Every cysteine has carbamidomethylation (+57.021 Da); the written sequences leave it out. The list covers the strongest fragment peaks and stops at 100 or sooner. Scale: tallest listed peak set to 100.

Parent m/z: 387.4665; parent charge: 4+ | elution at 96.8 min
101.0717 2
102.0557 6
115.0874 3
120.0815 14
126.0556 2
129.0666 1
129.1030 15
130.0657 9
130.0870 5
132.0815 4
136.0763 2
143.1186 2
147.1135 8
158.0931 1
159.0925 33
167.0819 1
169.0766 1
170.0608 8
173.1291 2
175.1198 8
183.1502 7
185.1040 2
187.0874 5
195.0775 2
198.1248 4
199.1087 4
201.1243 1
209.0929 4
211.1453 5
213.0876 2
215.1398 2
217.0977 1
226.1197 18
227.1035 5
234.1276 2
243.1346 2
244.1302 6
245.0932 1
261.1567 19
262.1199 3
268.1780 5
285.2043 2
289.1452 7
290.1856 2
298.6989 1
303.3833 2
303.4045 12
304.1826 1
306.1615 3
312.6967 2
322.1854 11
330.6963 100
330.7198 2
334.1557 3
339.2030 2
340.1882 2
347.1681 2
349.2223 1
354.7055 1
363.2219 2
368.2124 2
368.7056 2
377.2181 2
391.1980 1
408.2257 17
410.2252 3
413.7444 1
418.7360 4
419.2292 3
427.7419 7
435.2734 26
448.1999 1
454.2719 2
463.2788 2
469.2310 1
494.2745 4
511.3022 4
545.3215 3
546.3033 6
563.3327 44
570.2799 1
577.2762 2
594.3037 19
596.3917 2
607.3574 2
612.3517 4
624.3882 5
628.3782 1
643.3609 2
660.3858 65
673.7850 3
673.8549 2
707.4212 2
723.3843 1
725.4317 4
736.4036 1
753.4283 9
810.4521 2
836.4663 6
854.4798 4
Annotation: 147.1135: y_1, 261.1567: y_2, 408.2257: y_3, 594.3037: y_4, 285.2043: b_2, 511.3022: b_4, 624.3882: b_5, 312.6967: b_5++, 753.4283: b_6, 377.2181: b_6++, 854.4798: b_7, 427.7419: b_7++, 129.1030: y_1-H2O, 130.0870: y_1-NH3, 244.1302: y_2-NH3, 391.1980: y_3-NH3, 577.2762: y_4-NH3, 289.1452: y_4-NH3++, 268.1780: b_2-NH3, 494.2745: b_4-NH3, 607.3574: b_5-NH3, 304.1826: b_5-NH3++, 736.4036: b_6-NH3, 368.2124: b_6-H2O++, 368.7056: b_6-NH3++, 836.4663: b_7-H2O, 418.7360: b_7-H2O++, 419.2292: b_7-NH3++, 596.3917: a_5, 725.4317: a_6, 340.1882: internal-PEL, 448.1999: internal-WFN, 469.2310: internal-PELE, 570.2799: internal-PELET, 102.0557: immonium E, 120.0815: immonium F, 159.0925: immonium W
Leading candidate: KRPELETVWFNK 0.99
Modified residues: none
Precursor error: +4.2 ppm
Protein match: Sideroflexin-1-3 (Sfxn1-3, Q9VN13)

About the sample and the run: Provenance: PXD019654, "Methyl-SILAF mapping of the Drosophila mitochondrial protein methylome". Species of origin: Drosophila melanogaster. Digestion protease: trypsin. Which fragmentation method? HCD.